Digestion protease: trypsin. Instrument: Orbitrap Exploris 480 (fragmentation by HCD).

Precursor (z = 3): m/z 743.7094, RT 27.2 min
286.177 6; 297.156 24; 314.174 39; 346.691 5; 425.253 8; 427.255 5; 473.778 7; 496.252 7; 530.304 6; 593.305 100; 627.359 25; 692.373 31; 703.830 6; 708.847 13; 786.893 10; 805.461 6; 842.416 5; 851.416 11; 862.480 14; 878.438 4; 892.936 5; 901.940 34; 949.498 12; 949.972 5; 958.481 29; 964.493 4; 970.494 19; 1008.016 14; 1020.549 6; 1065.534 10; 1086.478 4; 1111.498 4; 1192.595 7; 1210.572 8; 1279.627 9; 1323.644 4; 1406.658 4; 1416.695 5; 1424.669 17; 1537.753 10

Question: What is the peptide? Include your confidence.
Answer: VDVLTEGVHSGDASGIVPSSFR [confident]

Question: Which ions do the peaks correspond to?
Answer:
- 593.305: y5+
- 314.174: b3+
- 901.940: y18++
- 692.373: y6+
- 958.481: y19++
- 297.156: y5++
- 1424.669: b15+
- 1008.016: y20++
- 862.480: y8+
- 708.847: y14++
- 851.416: y17++
- 1065.534: y21++
- 1537.753: b16+
- 786.893: y16++
- 1279.627: y13+
- 1192.595: y12+
- 496.252: y4+
- 286.177: a3+
- 805.461: y7+
- 703.830: b15-H2O++
- 1020.549: y10+
- 842.416: y17-H2O++
- 346.691: y6++
- 1416.695: y14+
- 427.255: b4+
- 892.936: y18-H2O++
- 949.972: y19-NH3++
- 1406.658: b15-H2O+

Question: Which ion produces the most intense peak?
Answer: m/z 593.305 is due to y5+, that is, the last 5 residues (PSSFR), charge 1+.

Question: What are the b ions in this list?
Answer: b3, b4, b15 and b16.

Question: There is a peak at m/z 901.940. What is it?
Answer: m/z 901.940 is identified as y18++, representing the last 18 residues (TEGVHSGDASGIVPSSFR), charge 2+.

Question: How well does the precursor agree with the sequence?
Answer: Error -0.4 ppm vs. calculated m/z 743.7097.